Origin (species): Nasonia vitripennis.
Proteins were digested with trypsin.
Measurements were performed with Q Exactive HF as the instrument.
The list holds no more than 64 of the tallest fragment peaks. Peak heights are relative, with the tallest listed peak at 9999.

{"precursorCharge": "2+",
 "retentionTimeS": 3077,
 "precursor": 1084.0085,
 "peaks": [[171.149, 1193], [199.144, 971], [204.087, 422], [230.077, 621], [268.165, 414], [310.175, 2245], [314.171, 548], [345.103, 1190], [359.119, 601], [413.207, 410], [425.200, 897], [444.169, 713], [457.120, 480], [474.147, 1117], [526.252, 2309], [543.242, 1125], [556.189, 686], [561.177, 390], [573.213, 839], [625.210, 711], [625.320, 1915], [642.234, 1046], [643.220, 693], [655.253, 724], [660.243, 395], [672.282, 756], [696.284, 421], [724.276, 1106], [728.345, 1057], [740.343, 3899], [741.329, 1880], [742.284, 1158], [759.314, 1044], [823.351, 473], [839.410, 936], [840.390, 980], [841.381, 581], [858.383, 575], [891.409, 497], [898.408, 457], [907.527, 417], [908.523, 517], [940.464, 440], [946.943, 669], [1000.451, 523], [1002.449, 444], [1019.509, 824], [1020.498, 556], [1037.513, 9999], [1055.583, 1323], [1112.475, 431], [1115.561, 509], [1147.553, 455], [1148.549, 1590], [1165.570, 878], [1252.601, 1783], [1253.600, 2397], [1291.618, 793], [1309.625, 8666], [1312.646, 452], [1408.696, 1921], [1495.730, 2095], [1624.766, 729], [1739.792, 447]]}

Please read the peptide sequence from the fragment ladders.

The neutral mass of the precursor (m/z 1084.0085, 2+) is 2166.002 Da.

y ladder, starting at 19.018 for water plus a proton, read from the C-terminus:
y2 310.175: +291.157 = a gap consistent with K + Y
y3 425.200: +115.025 = D
y4 526.252: +101.052 = T
y5 625.320: +99.068 = V
y6 740.343: +115.023 = D
y7 839.410: +99.067 = V
y8 940.464: +101.054 = T
y9 1037.513: +97.049 = P
y10 1165.570: +128.057 = Q
y11 1252.601: +87.031 = S
y12 1309.625: +57.024 = G
y13 1408.696: +99.071 = V
y14 1495.730: +87.034 = S
y15 1624.766: +129.036 = E
y16 1739.792: +115.026 = D
The gap from the last y ion to the whole peptide (MH+) is 427.22, which corresponds to a gap, left open

Start at 1.007 (a proton) and follow the b series from the N-terminus:
b2 199.144: +198.137 = maybe V + V
b3 314.171: +115.027 = D
b5 543.242: +229.071 = a gap consistent with D + N
b6 672.282: +129.040 = E
b7 759.314: +87.032 = S
b8 858.383: +99.069 = V

b 314.171 plus y 1739.792 differs from the neutral mass plus two protons by 114.05 = N

From these steps alone: (198.137 Da)DNDESVGSQPTVDVTD(291.157 Da).

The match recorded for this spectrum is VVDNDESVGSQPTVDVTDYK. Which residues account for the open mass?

- VV: calculated 198.137, observed 198.137
- YK: calculated 291.158, observed 291.157
The whole peptide comes to 2165.996 Da, against 2166.002 measured.

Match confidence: 99%
Peak identities: y2 (310.175); y3 (425.200); y4 (526.252); y5 (625.320); y6 (740.343); y7 (839.410); y8 (940.464); y9 (1037.513); y10 (1165.570); y11 (1252.601); y12 (1309.625); y13 (1408.696); y14 (1495.730); y15 (1624.766); y16 (1739.792); b2 (199.144); b3 (314.171); b5 (543.242); b6 (672.282); b7 (759.314); b8 (858.383); y9-H2O (1019.509); y9-NH3 (1020.498); y10-H2O (1147.553); y10-NH3 (1148.549); y12-H2O (1291.618); b6-NH3 (655.253); b7-NH3 (742.284); b11-H2O (1112.475); a2 (171.149); int(DN) (230.077); int(DND) (345.103); int(NDE) (359.119); int(VDND) (444.169); int(DNDE) (474.147); y11 iso1 (1253.600)